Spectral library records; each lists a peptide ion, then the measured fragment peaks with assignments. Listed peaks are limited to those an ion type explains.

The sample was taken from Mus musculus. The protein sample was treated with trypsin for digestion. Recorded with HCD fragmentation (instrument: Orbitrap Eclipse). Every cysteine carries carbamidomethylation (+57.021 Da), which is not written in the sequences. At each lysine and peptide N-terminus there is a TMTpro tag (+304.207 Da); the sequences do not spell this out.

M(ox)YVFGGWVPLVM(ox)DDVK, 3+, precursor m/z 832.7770
120.081	19	imm. F
136.076	4	imm. Y
159.092	76	imm. W
183.149	33	int. PL-CO
211.144	44	int. PL
247.111	6	int. VM(ox)
262.119	6	int. FGG
263.070	4	int. M(ox)D
301.130	4	int. GGW
305.215	10	intact tag
310.213	20	int. VPL
378.096	7	int. M(ox)DD
451.320	100	y1
452.250	17	b1
457.248	8	int. PLVM(ox)
477.164	7	int. VM(ox)DD
481.777	4	y6-CH4SO^2
513.776	4	y6^2
550.388	34	y2
551.315	8	b2-CH4SO
572.273	4	int. PLVM(ox)D
586.845	5	y8-CH4SO^2
587.317	4	a2
615.313	19	b2
618.845	18	y8^2
650.383	13	b3-CH4SO
665.414	24	y3
686.385	6	a3
687.301	9	int. PLVM(ox)DD
714.381	51	b3
780.441	29	y4
797.451	10	b4-CH4SO
854.472	8	b5-CH4SO
861.449	21	b4
863.478	26	y5-CH4SO
911.493	22	b6-CH4SO
918.470	14	b5
927.476	18	y5
962.546	10	y6-CH4SO
975.491	70	b6
1026.542	8	y6
1097.572	17	b7-CH4SO
1133.574	21	a7
1161.570	27	b7
1172.681	27	y8-CH4SO
1196.640	12	b8-CH4SO
1236.680	21	y8
1260.638	16	b8
Confidence: 0.99

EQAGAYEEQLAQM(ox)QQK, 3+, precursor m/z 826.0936
136.076	37	imm. Y
305.215	15	intact tag
434.257	18	b1
451.320	85	y1
562.315	20	b2
562.352	14	y2-NH3
579.378	34	y2
633.353	18	b3
690.373	33	b4
690.411	12	y3-NH3
707.436	18	y3
733.416	11	a5
761.411	100	b5
790.474	16	y4-CH4SO
854.472	11	y4
924.473	41	b6
989.565	10	y6-CH4SO
1053.516	24	b7
1182.557	25	b8
1310.614	18	b9
Confidence: 0.99

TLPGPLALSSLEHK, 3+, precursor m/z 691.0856
110.071	48	imm. H
155.081	6	int. PG
173.128	4	int. LS-CO
183.149	9	int. LP-CO
201.123	4	int. LS
211.144	4	int. LP
239.114	4	int. EH-CO
249.098	6	int. EH-H2O
252.134	5	int. PGP
267.109	17	int. EH
282.181	6	int. PLA
294.693	41	y2^2
305.214	23	intact tag
350.209	10	y3-H2O^2
359.215	7	y3^2
365.218	9	int. LPGP
380.192	5	int. LEH
406.262	33	b1
415.756	5	y4^2
436.255	12	int. PGPLA
451.320	100	y1
459.272	7	y5^2
491.351	7	a2
501.335	10	b2-H2O
502.788	9	y6^2
519.346	88	b2
549.339	7	int. PGPLAL
559.330	6	y7^2
588.379	54	y2
598.388	54	b3-H2O
673.420	93	b4
699.410	11	y3-H2O
717.421	28	y3
776.955	13	y12^2
777.456	20	y12^2 iso1
830.505	11	y4
855.562	4	a6
883.557	18	b6
917.536	14	y5
954.593	29	b7
986.558	5	y6-H2O
1004.568	28	y6
1067.677	6	b8
1117.652	11	y7
1188.689	8	y8
1552.898	6	y12
1553.903	8	y12 iso1
Confidence: 0.99

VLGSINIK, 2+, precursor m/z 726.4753
228.134	3	int. IN
305.214	49	intact tag
372.187	3	int. GSIN
376.287	45	a1
404.282	100	b1
451.319	80	y1
489.372	4	a2
517.366	39	b2
564.404	27	y2
574.388	18	b3
633.424	8	a4
643.409	9	b4-H2O
661.420	42	b4
678.446	49	y3
717.469	3	precursor-H2O^2
717.962	10	precursor-NH3^2
746.508	10	a5
756.493	11	b5-H2O
774.504	28	b5
791.530	15	y4
860.550	8	y5-H2O
878.562	12	y5
888.546	50	b6
918.561	3	y6-NH3
935.584	34	y6
973.634	8	a7
1001.629	30	b7
1031.642	3	y7-NH3
1048.667	43	y7
Confidence: 0.99